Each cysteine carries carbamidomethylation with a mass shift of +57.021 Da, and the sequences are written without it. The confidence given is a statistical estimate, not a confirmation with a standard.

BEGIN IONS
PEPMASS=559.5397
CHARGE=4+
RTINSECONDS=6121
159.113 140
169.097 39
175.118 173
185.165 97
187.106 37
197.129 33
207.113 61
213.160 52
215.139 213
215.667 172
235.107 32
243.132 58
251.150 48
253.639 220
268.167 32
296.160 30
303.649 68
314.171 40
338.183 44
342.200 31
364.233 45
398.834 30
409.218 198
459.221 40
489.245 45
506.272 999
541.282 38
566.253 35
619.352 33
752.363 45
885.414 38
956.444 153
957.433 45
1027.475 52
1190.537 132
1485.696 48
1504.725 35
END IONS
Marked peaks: 506.272 = y(4); 253.639 = y(4)^2; 215.139 = a(2); 409.218 = y(3); 175.118 = y(1); 159.113 = int. SV-CO; 185.165 = int. VL-CO; 207.113 = int. AY-CO; 243.132 = b(2); 213.160 = int. VL; 1485.696 = b(14)-H2O; 251.150 = int. LH; 489.245 = y(4)-NH3; 752.363 = b(7); 338.183 = y(2); 459.221 = b(4)-H2O; 314.171 = b(3); 169.097 = int. PA; 187.106 = int. SV; 619.352 = y(5); 235.107 = int. AY; 296.160 = b(3)-H2O
Leading candidate: ELAYAGFSVLHDEALIPAYR, 0.90
Mods: none | Elemental formula: C104H155N25O30 | Monoisotopic mass: 2234.1372 Da | Backbone bonds with an ion: 8 of 19 | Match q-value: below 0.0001 | Protein: Aspartokinase (IGS65_000050, A0AAX1K2Q1) | Location: 248-267 | Organism: Streptococcus mutans | Residues whose order the peaks leave open: E1-L2, Y4-F7, S8-L15

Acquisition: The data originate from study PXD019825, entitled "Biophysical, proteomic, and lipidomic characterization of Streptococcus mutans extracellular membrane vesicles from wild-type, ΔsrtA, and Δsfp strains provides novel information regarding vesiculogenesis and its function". The biological material was derived from Streptococcus mutans serotype C. Sample details: material: cytoplasmic membrane; medium: Terleckyj defined medium; genotype: srtA deletion. Proteins were subjected to digestion with trypsin. Acquired on Q Exactive HF.